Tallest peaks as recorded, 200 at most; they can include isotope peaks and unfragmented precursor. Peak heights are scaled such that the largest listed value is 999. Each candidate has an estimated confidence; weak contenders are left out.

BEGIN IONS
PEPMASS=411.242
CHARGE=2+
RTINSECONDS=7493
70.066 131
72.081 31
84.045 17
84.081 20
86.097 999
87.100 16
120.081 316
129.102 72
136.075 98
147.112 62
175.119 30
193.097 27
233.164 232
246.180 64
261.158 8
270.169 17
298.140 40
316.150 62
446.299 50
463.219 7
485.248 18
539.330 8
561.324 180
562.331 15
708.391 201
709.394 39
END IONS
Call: LFDSLVK (confident, 98%)
Monoisotopic mass: 820.4695 Da
Matched intensity: 87%
Backbone bonds with an ion: 6 of 6
Observed mass: 820.469 Da
What each peak is: imm L/I 86.097, imm F 120.081, a(2)+ 233.164, y(6)+ 708.391, y(5)+ 561.324, y(1)-H2O+ 129.102, y(2)+ 246.180, y(1)+ 147.112, int. DSL 316.150, y(4)+ 446.299, int. DSL-H2O 298.140, y(6)+ isotope 709.394, imm V 72.081, imm K-NH3 84.081, imm L/I isotope 87.100, y(5)+ isotope 562.331, b(2)+ 261.158, b(4)+ 463.219

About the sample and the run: This one is from Pseudomonas putida KT2440. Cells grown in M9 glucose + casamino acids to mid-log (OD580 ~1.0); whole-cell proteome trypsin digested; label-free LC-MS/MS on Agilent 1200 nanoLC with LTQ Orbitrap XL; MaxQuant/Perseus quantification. The sample: strain: PaW85 (KT2440 isogenic); material: whole cells; genotype: wild type; medium: M9 glucose + casamino acids; time: mid-log phase. The proteins underwent trypsin digestion. The experiment used LTQ Orbitrap XL as its mass spectrometer.